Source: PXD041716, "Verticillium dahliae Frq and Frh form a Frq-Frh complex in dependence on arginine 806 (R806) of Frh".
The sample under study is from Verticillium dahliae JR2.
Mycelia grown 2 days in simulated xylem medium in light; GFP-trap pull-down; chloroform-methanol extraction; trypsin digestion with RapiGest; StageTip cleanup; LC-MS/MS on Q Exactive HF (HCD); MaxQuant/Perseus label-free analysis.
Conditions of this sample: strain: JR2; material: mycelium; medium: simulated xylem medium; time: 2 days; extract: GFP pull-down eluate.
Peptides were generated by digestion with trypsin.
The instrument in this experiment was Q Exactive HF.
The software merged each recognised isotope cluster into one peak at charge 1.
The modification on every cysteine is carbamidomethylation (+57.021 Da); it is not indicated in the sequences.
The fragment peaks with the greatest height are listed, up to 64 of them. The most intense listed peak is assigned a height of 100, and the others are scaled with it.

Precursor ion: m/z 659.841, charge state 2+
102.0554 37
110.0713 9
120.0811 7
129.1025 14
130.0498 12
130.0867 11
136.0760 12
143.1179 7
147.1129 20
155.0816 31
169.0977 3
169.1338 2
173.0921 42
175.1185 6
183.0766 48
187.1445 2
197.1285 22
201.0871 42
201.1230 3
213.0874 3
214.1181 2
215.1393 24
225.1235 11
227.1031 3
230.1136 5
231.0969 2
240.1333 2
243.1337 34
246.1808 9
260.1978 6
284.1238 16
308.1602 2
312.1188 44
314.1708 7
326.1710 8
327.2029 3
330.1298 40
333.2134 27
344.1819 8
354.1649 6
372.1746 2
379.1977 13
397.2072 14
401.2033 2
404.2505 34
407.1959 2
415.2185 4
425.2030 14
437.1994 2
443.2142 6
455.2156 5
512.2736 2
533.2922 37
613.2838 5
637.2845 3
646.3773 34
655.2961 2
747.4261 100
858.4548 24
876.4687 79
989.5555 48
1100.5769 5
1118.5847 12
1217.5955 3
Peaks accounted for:
147.11 → y1 +K
246.18 → y2 +V
333.21 → y3 +S
404.25 → y4 +A
533.29 → y5 +E
646.38 → y6 +L
747.43 → y7 +T
876.47 → y8 +E
989.56 → y9 +L
1118.58 → y10 +E
201.09 → b2 +EA
330.13 → b3 +E
443.21 → b4 +L
129.10 → y1-H2O
130.09 → y1-NH3
858.45 → y8-H2O
1100.58 → y10-H2O
183.08 → b2-H2O
312.12 → b3-H2O
425.20 → b4-H2O
655.30 → b6-H2O
102.06 → a1
173.09 → a2
415.22 → a4
187.14 → int TL-CO
197.13 → int TL-H2O
213.09 → int ET-H2O
215.14 → int TL
225.12 → int EL-H2O
231.10 → int ET
243.13 → int EL
314.17 → int AEL
326.17 → int LET-H2O
344.18 → int LET
354.16 → int ELE-H2O
372.17 → int ELE
401.20 → int LEAS
Candidate: EAELETLEASVK
How sure: 99%
Calculated monoisotopic mass: 1317.6664 Da
Intensity explained: 83%
Bond coverage: 10 of 11
Neutral mass: 1317.667 Da
Residues whose order the peaks leave open: E1-A2